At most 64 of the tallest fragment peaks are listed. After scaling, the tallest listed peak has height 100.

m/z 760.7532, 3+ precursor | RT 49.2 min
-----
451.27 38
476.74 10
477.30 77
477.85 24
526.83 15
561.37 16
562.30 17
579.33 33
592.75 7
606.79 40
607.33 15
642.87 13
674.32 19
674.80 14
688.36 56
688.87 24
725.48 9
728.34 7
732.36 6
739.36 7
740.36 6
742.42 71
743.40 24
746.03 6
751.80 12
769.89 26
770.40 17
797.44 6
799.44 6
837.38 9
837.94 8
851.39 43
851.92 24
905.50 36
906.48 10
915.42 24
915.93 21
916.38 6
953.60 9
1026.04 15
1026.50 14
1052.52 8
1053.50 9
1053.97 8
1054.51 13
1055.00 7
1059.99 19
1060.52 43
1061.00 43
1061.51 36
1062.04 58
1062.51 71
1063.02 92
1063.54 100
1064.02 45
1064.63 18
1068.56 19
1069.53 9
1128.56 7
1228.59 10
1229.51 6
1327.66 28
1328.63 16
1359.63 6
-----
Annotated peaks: 451.27: y1 +K[+304.2071], 579.33: y2 +Q, 742.42: y3 +Y, 905.50: y4 +Y, 1068.56: y5 +Y, 1228.59: y6 +C[+57.0215], 1327.66: y7 +V, 953.60: b3 +[+304.2071]-K[+304.2071]TD, 477.30: b3^2, 1052.52: b4 +V, 526.83: b4^2, 606.79: b5^2 +C[+57.0215], 688.36: b6^2 +Y, 769.89: b7^2 +Y, 851.39: b8^2 +Y, 915.42: b9^2 +Q, 561.37: y2-H2O, 562.30: y2-NH3, 725.48: y3-NH3, 743.40: y3 isotope, 906.48: y4 isotope, 1069.53: y5 isotope, 1229.51: y6 isotope, 1328.63: y7 isotope
Putative peptide: [+304.2071]-K[+304.2071]TDVC[+57.0215]YYYQK[+304.2071]
Match confidence: 99%
Alternatives: none close
Molecular formula: C86[13C]21H165N17[15N]6O28S; Calculated monoisotopic mass: 2279.2442 Da; Share of listed intensity explained: 42%; Bonds covered: 7 of 9; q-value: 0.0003; Protein: Beta-galactoside alpha-2,6-sialyltransferase 1 (ST6GAL1, P15907); Residues: 349-358; Organism: Homo sapiens; Neutral mass: 2279.238 Da; Order taken from the database: K1-D3

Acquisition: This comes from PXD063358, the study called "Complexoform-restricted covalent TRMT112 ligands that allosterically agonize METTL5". The sample originates from Homo sapiens. Experimental condition: strain: Ramos; material: cells; extract: streptavidin enrichment of probe-labelled proteins (protein-directed ABPP); method: TMT multiplex, MS3, Orbitrap; multiplexed conditions: DMSO or competitors FWG-1A, FWG-1B, FWG-2A, FWG-2B (50 µM, 3 h) followed by alkyne probes FWG-3A, FWG-3B, FWG-4A, FWG-4B (10 µM, 1 h); fraction: 09. The digesting enzyme was trypsin. Note that fragmentation was by CID. Expect fragment mass errors of up to 0.5 m/z.